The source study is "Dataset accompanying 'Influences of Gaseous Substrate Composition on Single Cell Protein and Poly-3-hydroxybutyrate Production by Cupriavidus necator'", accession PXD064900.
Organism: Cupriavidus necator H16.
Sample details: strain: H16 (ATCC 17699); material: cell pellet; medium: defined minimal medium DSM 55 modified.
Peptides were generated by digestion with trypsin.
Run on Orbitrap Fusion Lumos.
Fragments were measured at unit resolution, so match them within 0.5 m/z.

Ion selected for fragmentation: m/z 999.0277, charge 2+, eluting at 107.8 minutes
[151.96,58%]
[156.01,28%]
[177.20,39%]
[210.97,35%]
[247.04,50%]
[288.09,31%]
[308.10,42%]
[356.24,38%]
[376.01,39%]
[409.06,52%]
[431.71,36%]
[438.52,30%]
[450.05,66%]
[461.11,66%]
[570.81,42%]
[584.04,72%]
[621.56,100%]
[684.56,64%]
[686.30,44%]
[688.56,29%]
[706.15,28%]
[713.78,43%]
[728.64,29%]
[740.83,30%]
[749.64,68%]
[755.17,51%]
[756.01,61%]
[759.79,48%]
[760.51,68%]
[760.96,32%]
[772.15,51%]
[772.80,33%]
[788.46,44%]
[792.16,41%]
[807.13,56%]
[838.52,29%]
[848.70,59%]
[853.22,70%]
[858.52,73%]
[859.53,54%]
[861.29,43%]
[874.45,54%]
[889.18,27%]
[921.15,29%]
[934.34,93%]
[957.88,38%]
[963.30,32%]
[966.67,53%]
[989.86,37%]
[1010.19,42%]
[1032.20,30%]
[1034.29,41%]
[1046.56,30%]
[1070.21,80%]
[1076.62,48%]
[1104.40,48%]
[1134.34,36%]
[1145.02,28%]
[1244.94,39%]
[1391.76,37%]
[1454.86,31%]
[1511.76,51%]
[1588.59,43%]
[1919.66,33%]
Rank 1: HLGATM[Oxidation]IIENLGGAGGTIGAK (90%)
Modified residues: oxidation on M6; Formula: C85H145N25O28S; Intensity explained: 6%; Backbone bonds with an ion: 3 of 20; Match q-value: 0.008; Source protein: Probable extra-cytoplasmic solute receptor (H16_A0198, Q0KF71); Protein's organism: Cupriavidus necator
Peak annotations:
ion	m/z
y10	788.46
y16++	759.79
b3	308.10
precursor-H2O++	989.86